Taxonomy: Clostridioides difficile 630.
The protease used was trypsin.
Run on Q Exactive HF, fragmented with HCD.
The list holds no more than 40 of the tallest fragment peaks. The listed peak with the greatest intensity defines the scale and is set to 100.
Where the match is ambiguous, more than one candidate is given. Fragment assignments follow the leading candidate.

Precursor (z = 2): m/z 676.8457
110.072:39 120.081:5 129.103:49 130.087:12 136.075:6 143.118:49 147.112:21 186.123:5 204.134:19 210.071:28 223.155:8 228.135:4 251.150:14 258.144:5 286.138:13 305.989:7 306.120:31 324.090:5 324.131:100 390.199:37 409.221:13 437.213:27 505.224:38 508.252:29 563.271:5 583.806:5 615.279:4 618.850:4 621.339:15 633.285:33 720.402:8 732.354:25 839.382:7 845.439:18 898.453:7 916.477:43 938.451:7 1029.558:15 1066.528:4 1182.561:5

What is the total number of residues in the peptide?
A total of 14 residues.

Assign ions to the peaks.
110.072  imm. H
129.103  y1-H2O
130.087  y1-NH3
147.112  y1
186.123  y2-H2O
204.134  y2
223.155  int HI-CO
228.135  int VGA
251.150  int HI
306.120  b3-H2O
324.131  b3
390.199  y4
409.221  a4
437.213  b4
505.224  y5
508.252  b5
583.806  y12²⁺
615.279  y7-H2O
621.339  b6
633.285  y7
720.402  b7
732.354  y8
845.439  y9
898.453  y10-H2O
916.477  y10
1029.558  y11

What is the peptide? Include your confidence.
GEHIALVGAN(deam)GEGK
Est. probability: 0.99

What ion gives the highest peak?
At m/z 324.131 the ion is b3, which denotes the first 3 residues (GEH), charge 1+.

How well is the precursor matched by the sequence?
The error is +2.7 ppm, given a calculated m/z of 676.8439.